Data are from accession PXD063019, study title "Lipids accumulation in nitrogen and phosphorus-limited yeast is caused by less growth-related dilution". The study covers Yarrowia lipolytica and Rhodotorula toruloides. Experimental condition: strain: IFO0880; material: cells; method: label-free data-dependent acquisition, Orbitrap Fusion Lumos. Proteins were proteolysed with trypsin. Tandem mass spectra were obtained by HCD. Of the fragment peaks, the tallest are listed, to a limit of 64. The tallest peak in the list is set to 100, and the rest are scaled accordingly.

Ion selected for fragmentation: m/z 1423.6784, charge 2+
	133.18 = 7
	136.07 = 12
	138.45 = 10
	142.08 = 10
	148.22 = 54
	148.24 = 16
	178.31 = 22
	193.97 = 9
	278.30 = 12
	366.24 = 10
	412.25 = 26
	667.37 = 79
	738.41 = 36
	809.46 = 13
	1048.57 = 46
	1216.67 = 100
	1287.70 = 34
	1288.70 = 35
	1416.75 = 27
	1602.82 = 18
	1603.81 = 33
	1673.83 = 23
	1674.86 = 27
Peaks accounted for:
y4: 412.25
y7 +PSA: 667.37
y8 +A: 738.41
y9 +A: 809.46
y12 +PAA: 1048.57
y14 +PA: 1216.67
y15 +A: 1287.70
y16 +E: 1416.75
y18 +GE: 1602.82
y19 +A: 1673.83
imm. Y: 136.07
y15 M+1: 1288.70
ID: EIYYQFDDVAGEEAPAPAAAAPSAPAPK
P(correct): 90%
Share of listed intensity explained: 68%
Backbone bonds with an ion: 10 of 27
Protein match: Fatty acid synthase subunit alpha (FGENESH: predicted gene_1.360, A0A0K3C4G6)
Protein positions: 973-1000
Protein's organism: Rhodotorula toruloides
Residues whose order the peaks leave open: E1-V9, G11-E12, P15-A16, P17-A19, P22-A24, P25-K28